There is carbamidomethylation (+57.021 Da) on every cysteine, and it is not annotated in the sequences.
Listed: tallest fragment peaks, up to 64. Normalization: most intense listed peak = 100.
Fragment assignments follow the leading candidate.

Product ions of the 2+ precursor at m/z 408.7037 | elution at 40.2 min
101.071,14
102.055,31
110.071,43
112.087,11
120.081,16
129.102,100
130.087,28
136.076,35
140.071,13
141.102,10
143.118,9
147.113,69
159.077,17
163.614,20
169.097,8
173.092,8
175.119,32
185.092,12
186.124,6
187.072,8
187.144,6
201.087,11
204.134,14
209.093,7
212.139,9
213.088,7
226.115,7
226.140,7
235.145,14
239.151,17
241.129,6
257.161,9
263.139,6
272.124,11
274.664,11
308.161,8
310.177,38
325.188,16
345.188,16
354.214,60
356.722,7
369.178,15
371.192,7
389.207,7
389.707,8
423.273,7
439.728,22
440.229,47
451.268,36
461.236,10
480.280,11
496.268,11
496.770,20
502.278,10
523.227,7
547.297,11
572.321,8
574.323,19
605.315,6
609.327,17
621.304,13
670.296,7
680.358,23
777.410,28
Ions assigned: {"147.113": "y1 +K", "502.278": "y4 +HAF", "187.072": "b2 +DA", "523.227": "b5 +QHA", "670.296": "b6 +F", "129.102": "y1-H2O", "130.087": "y1-NH3", "159.077": "a2", "101.071": "immonium Q", "110.071": "immonium H", "120.081": "immonium F"}
Match: DAQHAFK
Probability: 25%
Other possibilities: something unlisted (75%)

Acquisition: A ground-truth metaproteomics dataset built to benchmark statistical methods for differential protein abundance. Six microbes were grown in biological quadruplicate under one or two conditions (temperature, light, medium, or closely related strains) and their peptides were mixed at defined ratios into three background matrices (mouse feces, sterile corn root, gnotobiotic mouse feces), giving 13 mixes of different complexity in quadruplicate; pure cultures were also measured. Digestion of the proteins employed trypsin. Note that the data were acquired on Orbitrap Exploris 480 with HCD fragmentation.